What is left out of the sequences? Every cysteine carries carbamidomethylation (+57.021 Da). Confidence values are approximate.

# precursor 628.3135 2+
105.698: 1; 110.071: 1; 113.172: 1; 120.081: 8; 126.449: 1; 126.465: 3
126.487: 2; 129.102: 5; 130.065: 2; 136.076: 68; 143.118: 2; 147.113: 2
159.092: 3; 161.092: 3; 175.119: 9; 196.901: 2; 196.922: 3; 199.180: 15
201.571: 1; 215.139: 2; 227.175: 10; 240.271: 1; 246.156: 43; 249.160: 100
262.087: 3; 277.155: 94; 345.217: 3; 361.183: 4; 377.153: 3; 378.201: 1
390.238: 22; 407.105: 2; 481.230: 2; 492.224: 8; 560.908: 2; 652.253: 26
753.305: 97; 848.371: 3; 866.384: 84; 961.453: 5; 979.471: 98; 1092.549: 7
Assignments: y1 +R 175.119, y2 +A 246.156, y3 +D 361.183, y4 +M 492.224, y5 +C 652.253, y6 +T 753.305, y6++ 377.153, y7 +L 866.384, y8 +L 979.471, y9 +L 1092.549, b2 +YL 277.155, b3 +L 390.238, y7-H2O 848.371, y8-H2O 961.453, y8-H2O++ 481.230, a2 249.160, internal LL-CO 199.180, internal LT 215.139, internal LL 227.175, internal TC 262.087, internal CMD 407.105, immonium Y 136.076
Best candidate: YLLLTCMDAR (99%)
Mods: only the fixed ones
Molecular formula: C54H90N14O16S2
Calculated mass: 1254.6101 Da
Bonds covered: 9 of 9
Stretches of unproven order: none

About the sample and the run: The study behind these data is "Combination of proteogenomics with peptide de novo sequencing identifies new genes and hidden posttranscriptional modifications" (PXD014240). Material from Sordaria macrospora was analysed. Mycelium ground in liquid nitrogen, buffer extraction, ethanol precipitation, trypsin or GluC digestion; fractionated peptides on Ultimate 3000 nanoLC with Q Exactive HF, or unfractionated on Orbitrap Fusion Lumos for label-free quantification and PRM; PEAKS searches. Sample conditions: strain: R19027 (wild type); genotype: wild type; genome: PRJNA391581; material: mycelium; time: 7 days; medium: BMM liquid medium; method: trypsin digestion, pH 8. Protease for the digest: trypsin.